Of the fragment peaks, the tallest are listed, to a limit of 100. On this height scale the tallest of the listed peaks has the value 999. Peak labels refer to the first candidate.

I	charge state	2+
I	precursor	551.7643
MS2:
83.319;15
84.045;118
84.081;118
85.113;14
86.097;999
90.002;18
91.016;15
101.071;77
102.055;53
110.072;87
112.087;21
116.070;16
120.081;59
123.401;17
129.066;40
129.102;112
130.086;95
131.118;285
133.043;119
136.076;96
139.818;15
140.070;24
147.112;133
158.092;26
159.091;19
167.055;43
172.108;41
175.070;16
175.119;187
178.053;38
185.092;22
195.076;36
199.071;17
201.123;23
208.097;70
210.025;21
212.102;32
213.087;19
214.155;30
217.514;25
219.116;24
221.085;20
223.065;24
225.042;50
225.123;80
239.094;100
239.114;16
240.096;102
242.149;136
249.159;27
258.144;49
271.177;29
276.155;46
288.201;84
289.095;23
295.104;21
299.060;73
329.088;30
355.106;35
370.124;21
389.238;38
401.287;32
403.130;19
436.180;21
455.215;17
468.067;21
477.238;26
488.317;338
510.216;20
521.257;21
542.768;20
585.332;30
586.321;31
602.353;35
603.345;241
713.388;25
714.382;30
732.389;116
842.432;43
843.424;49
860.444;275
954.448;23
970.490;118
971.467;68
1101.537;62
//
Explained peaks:
y1 147.112
y2 276.155
y3 389.238
y5 602.353
b2 213.087
y1-H2O 129.102
y1-NH3 130.086
y2-H2O 258.144
y6-NH3 713.388
b2-H2O 195.076
b3-H2O 355.106
a1 84.045
a2 185.092
immonium K-NH3 84.081
immonium L/I 86.097
immonium Q 101.071
immonium E 102.055
immonium C(cam) 133.043
Proposed peptides: {"(-17.03)-QTC(+57.02)QNVLEK": "high, 99%"}
Mods: cyclisation to pyroglutamate on the N-terminus and carbamidomethylation on C3
Elemental formula: C45H75N13O17S
Mass error: +1.4 ppm
Intensity explained: 36%
Species: Rattus norvegicus

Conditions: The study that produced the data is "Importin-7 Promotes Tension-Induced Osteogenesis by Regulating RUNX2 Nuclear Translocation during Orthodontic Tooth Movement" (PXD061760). Source organism: Rattus norvegicus. The sample: material: bone marrow mesenchymal stem cells (lysate); pull-down: IgG control; extract: immunoprecipitate. Proteins were digested with trypsin. Acquisition instrument: Q Exactive. Note that fragments of known charge are reported as if singly charged.